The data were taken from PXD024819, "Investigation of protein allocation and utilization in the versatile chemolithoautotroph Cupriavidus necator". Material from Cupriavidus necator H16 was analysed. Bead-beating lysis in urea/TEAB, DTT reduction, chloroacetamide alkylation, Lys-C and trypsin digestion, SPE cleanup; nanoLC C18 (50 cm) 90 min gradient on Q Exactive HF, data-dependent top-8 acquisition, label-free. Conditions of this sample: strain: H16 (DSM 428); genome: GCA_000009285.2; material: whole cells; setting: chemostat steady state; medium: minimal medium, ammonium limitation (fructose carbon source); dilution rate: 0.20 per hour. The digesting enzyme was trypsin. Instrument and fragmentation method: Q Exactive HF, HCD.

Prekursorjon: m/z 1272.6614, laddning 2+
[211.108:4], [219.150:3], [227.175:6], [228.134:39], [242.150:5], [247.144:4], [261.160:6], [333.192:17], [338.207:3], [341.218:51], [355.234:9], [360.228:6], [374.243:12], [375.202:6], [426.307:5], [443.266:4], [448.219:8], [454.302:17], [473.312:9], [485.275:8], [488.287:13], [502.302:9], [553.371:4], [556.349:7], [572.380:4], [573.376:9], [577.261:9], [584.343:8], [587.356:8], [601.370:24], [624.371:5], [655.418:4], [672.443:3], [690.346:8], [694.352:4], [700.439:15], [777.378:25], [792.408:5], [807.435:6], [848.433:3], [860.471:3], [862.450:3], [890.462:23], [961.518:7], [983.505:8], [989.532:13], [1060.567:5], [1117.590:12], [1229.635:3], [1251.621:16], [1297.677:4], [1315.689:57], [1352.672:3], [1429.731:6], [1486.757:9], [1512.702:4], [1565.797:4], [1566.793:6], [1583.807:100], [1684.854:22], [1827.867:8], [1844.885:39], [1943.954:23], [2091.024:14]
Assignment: VQLLFVC(cam)TPGNPTGAVLSLEDWK - confident, 99%
Modifications: carbamidomethylation on C7; Theoretical neutral mass: 2543.3094 Da; Share of listed intensity explained: 86%; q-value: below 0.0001; Organism: Cupriavidus necator; Order not shown by the fragments: V1-Q2, P12-T13, W22-K23
Identified fragments:
1583.807,y15
1315.689,y12
341.218,b3
228.134,b2
1844.885,y17
777.378,y6
601.370,b5
890.462,y7
1943.954,y18
1684.854,y16
333.192,y2
454.302,b4
700.439,b6
2091.024,y19
989.532,y8
1117.590,y10
374.243,int(LLF)
577.261,y4
473.312,int(LLFV)
1486.757,y14
355.234,int(QLL)
573.376,a5
502.302,int(QLLF)
690.346,y5
1827.867,y17-17
448.219,y3
584.343,b5-17
961.518,b8
1429.731,y13
227.175,int(LL)
1566.793,y15-17
261.160,int(LF)
360.228,int(LFV)
242.150,int(QL)
1060.567,y9
792.408,y15^2
426.307,a4
1297.677,y12-18
1565.797,y15-18
211.108,b2-17
247.144,int(FV)
1229.635,b11
219.150,int(FV-28)
860.471,b7
672.443,a6